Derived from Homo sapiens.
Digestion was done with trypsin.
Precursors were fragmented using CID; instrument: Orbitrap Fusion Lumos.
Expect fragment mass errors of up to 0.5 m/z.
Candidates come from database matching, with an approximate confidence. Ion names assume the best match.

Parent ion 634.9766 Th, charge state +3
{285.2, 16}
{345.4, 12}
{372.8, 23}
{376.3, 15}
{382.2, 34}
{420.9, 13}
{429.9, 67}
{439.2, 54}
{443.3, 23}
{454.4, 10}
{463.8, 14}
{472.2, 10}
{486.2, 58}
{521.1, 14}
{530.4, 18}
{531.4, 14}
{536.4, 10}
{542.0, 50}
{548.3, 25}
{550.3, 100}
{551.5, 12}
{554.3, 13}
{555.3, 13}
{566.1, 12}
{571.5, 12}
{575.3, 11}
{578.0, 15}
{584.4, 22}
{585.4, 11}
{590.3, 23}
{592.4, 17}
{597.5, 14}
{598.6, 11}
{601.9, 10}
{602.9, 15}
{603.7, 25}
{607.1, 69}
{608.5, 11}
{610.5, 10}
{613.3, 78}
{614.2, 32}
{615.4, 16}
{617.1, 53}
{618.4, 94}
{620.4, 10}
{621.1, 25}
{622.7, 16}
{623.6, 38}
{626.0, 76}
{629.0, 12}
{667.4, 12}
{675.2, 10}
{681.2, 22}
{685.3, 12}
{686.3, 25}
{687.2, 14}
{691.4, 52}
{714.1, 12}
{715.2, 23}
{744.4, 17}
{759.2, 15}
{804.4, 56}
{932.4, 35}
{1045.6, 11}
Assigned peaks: {"y4+": 443.3, "y6+ +C[Methylthio]V": 691.4, "y7+ +L": 804.4, "y8+ +Q": 932.4, "y9+ +L": 1045.6, "b4+": 744.4, "b4++": 372.8, "b5++ +N": 429.9, "b6++ +L": 486.2, "b7++ +Q": 550.3, "b8++ or b3+": 607.1, "precursor-H2O+++": 629.0}
Potential peptides:
1. [TMT6plex]-DFDHNLQLC[Methylthio]VGNPR | 0.99
PTMs: a TMT 6/10/11-plex tag on the N-terminus and methylthio (MMTS) blocking on C9; Calculated monoisotopic mass: 1901.9079 Da; Intensity explained: 31%; Bonds covered: 6 of 13; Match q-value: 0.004; Source protein: Chymase (CMA1, P23946); Measured neutral mass: 1901.908 Da